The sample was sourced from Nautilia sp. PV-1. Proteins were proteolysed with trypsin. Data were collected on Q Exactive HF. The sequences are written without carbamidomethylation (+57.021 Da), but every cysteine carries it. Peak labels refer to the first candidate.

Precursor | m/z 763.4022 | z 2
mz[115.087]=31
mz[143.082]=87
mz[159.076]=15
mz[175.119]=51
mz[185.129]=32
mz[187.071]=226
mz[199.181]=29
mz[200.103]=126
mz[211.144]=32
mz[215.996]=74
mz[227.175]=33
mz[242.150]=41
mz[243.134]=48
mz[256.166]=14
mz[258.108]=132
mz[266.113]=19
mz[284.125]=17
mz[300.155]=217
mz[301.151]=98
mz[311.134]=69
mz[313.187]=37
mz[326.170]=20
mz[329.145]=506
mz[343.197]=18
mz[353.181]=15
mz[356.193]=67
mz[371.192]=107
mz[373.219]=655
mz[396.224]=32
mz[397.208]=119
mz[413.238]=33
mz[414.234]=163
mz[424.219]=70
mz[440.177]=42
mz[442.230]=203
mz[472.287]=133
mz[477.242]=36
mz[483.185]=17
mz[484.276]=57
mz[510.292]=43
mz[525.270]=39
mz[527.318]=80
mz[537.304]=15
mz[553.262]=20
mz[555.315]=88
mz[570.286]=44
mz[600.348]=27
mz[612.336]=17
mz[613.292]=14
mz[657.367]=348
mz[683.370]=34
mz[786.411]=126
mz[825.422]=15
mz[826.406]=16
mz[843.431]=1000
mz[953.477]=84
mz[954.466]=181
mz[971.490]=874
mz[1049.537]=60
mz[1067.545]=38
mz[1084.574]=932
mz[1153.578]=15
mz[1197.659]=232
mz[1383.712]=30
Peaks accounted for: 175.119 [y1+ +R], 373.219 [y3+ +PT], 472.287 [y4+ +V], 600.348 [y5+ +Q], 657.367 [y6+ +G], 786.411 [y7+ +E], 843.431 [y8+ +G], 971.490 [y9+ +Q], 1084.574 [y10+ +L], 1197.659 [y11+ +I], 1383.712 [y13+ +GE], 143.082 [b2+ +AA], 200.103 [b3+ +G], 329.145 [b4+ +E], 442.230 [b5+ +I], 555.315 [b6+ +L], 683.370 [b7+ +Q], 1153.578 [b12+], 356.193 [y3-NH3+], 825.422 [y8-H2O+], 826.406 [y8-NH3+], 953.477 [y9-H2O+], 954.466 [y9-NH3+], 477.242 [y9-H2O++], 1067.545 [y10-NH3+], 311.134 [b4-H2O+], 424.219 [b5-H2O+], 537.304 [b6-H2O+], 115.087 [a2+], 301.151 [a4+], 414.234 [a5+], 527.318 [a6+], 159.076 [internal GE-CO], 187.071 [internal GE], 199.181 [internal IL-CO], 227.175 [internal IL], 242.150 [internal LQ], 243.134 [internal EI], 258.108 [internal AGE], 300.155 [internal GEI], 371.192 [internal AGEI], 413.238 [internal GEIL], 484.276 [internal EILQ]
Best hit: AAGEILQGEGQVPTR (confidence 0.99)
Modified residues: none
Error: +0.1 ppm
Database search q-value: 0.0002
From protein: Aconitate hydratase B (acnB, B9L6J0)
Location: 720-734
Observed mass: 1524.790 Da